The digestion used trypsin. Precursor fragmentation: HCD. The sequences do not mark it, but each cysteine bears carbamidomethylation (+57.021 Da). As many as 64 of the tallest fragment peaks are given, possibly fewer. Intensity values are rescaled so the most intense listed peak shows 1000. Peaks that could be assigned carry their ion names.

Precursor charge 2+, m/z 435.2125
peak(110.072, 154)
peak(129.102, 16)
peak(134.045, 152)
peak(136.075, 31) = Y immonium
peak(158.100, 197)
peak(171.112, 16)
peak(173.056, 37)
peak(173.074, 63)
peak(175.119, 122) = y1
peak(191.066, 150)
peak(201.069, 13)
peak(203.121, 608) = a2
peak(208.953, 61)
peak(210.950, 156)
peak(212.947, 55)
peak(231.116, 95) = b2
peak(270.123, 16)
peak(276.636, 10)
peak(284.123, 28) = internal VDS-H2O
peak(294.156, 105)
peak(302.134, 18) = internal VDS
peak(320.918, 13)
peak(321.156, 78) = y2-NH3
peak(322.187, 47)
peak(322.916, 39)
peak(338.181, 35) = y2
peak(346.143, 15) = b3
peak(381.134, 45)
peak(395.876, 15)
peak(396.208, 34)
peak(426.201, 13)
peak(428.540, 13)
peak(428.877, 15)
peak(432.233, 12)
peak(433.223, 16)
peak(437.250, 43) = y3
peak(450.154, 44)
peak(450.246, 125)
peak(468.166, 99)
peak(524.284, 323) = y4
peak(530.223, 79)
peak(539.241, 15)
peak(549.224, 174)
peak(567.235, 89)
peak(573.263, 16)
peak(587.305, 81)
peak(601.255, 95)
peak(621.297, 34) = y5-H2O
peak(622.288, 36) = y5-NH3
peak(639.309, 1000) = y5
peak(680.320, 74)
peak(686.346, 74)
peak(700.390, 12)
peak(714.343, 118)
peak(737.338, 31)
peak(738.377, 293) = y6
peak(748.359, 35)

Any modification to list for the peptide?
The answer is no.

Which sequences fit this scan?
MVDSVYR
Certainty: high